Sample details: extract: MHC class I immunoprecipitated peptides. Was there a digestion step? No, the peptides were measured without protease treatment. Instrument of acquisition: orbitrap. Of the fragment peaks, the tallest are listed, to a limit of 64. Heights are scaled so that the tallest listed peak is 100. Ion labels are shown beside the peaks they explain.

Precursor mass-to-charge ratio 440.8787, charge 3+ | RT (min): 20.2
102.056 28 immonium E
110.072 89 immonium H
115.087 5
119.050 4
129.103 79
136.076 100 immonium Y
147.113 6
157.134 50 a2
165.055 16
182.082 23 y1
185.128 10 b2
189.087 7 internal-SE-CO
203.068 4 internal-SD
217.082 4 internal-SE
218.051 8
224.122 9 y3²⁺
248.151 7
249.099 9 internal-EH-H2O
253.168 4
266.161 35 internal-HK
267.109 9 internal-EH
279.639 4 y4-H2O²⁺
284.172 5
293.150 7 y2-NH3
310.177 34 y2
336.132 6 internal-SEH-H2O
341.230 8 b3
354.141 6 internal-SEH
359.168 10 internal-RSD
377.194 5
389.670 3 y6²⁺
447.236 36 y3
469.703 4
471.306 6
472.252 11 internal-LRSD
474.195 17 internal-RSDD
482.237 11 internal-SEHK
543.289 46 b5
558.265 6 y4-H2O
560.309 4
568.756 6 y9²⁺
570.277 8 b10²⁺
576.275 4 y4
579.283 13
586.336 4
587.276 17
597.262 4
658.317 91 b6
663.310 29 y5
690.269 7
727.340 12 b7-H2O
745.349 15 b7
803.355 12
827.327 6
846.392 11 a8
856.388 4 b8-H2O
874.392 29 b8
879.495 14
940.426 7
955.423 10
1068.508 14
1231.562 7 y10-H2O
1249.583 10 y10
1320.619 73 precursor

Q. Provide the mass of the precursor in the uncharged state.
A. 1319.614 Da [(m/z − 1.00728) × 3].

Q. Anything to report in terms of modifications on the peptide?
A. No, none to report.

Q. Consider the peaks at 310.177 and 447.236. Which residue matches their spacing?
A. That is a gap of 137.059, so it matches histidine (H) (residue mass 137.059).

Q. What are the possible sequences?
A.
1. ALRSDDSEHKY, 99%

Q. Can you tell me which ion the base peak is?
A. That peak, m/z 136.076, is immonium Y: the immonium ion of tyrosine.

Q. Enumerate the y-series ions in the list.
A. y1, y2, y3, y4, y5, y6, y9 and y10.